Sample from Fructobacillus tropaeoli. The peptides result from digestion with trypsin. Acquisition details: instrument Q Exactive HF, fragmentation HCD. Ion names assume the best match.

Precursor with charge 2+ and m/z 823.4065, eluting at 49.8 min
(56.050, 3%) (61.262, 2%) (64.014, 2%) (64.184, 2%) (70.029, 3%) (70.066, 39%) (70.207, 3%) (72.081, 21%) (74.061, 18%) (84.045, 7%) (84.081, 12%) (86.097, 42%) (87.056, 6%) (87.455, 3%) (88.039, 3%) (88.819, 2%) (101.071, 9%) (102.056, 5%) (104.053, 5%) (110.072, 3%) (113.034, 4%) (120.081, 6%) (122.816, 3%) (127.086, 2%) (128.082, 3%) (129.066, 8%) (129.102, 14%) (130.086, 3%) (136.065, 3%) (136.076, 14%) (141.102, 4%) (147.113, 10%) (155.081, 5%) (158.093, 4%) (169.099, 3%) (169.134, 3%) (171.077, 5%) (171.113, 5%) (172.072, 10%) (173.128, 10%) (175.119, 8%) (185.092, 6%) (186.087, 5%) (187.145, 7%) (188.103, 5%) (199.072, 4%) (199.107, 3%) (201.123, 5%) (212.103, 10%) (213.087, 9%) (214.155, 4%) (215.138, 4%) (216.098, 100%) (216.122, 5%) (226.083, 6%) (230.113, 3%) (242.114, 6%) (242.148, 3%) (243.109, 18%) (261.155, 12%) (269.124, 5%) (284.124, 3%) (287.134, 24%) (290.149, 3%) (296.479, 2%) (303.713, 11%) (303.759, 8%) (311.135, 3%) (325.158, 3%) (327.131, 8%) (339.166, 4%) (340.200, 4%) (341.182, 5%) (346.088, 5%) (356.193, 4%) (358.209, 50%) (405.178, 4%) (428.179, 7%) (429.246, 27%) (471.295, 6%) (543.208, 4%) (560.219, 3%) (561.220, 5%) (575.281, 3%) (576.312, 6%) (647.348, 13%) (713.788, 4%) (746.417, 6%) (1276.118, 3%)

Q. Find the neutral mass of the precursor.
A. 1644.798 Da. Working: subtract the proton mass 1.00728 from the m/z, then multiply by 2.

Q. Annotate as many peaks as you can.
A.
* 147.113 = y1
* 261.155 = y2
* 358.209 = y3
* 429.246 = y4
* 576.312 = y5
* 647.348 = y6
* 746.417 = y7
* 216.098 = b2
* 287.134 = b3
* 129.102 = y1-H2O
* 130.086 = y1-NH3
* 340.200 = y3-H2O
* 341.182 = y3-NH3
* 199.072 = b2-NH3
* 269.124 = b3-H2O
* 74.061 = a1
* 188.103 = a2
* 141.102 = internal AP-CO
* 158.093 = internal NA-CO
* 169.099 = internal AP
* 171.113 = internal VA
* 185.092 = internal PD-CO
* 186.087 = internal NA
* 212.103 = internal PN
* 213.087 = internal PD
* 284.124 = internal APD
* 290.149 = internal AFA
* 327.131 = internal PDN
* 428.179 = internal PDNT
* 70.066 = immonium P
* 72.081 = immonium V
* 84.081 = immonium K-NH3
* 87.056 = immonium N
* 88.039 = immonium D
* 120.081 = immonium F

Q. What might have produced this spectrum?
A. TNAPDNTWVAFAPNK (prob. 99%)

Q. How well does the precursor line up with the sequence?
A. With a calculated m/z of 823.4021, the error comes to +5.4 ppm.

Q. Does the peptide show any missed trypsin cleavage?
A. No.

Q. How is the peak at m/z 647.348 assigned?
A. Ion: y6. m/z: 647.348. Corresponds to the last 6 residues (AFAPNK), charge 1+.